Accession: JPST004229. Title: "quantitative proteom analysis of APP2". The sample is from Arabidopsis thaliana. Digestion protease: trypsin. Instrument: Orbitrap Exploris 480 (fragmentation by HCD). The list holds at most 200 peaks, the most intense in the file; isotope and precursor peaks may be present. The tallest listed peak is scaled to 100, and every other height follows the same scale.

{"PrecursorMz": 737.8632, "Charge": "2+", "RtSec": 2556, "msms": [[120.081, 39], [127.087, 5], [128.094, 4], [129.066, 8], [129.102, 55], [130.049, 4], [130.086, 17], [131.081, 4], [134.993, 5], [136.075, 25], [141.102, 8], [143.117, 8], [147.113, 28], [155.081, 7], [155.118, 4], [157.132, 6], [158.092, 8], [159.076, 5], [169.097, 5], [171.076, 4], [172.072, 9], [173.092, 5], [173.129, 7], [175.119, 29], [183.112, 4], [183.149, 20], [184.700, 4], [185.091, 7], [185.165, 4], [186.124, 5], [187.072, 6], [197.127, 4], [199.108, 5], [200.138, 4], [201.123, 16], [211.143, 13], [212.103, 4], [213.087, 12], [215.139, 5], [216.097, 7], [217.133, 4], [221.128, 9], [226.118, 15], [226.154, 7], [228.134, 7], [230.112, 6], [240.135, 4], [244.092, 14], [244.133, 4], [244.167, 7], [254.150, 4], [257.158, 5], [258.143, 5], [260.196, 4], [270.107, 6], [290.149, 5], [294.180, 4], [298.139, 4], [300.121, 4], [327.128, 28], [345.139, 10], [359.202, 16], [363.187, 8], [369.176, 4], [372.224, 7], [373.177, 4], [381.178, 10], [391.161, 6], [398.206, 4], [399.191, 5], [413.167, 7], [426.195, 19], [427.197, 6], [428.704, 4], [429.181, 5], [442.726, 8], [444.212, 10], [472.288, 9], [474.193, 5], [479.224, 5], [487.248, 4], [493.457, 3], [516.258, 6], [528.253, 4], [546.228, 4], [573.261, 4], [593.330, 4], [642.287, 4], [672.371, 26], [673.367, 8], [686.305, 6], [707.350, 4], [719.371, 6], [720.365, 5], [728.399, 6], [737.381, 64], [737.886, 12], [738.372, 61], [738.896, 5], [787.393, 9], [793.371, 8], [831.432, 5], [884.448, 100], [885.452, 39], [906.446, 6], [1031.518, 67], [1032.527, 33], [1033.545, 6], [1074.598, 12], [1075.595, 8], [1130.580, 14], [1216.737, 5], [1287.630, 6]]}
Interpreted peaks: y1 = 175.119 | y3 = 359.202 | y4 = 472.288 | y6 = 672.371 | y7 = 787.393 | y8 = 884.448 | y8(2+) = 442.726 | y9 = 1031.518 | y9(2+) = 516.258 | y10 = 1130.580 | b3 = 244.092 | b4 = 345.139 | b5 = 444.212 | y1-NH3 = 158.092 | b4-H2O = 327.128 | b5-H2O = 426.195 | b6-H2O = 573.261 | a3 = 216.097 | GE-CO internal = 159.076 | TV-CO internal = 173.129 | TV-H2O internal = 183.112 | IP-CO internal = 183.149 | PS internal = 185.091 | GE internal = 187.072 | TV internal = 201.123 | IP internal = 211.143 | PD internal = 213.087 | PDAE internal = 413.167 | F immonium = 120.081 | b5-H2O+i = 427.197 | y8+i = 885.452 | y9+i = 1032.527
Match: GGETVFPDAEIPSR
Chance of being right: 0.99
Mods: none; Precursor mass error: +1.3 ppm; Share of listed intensity explained: 47%; Cleavages seen: 9 of 13; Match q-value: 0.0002; Neutral mass: 1473.712 Da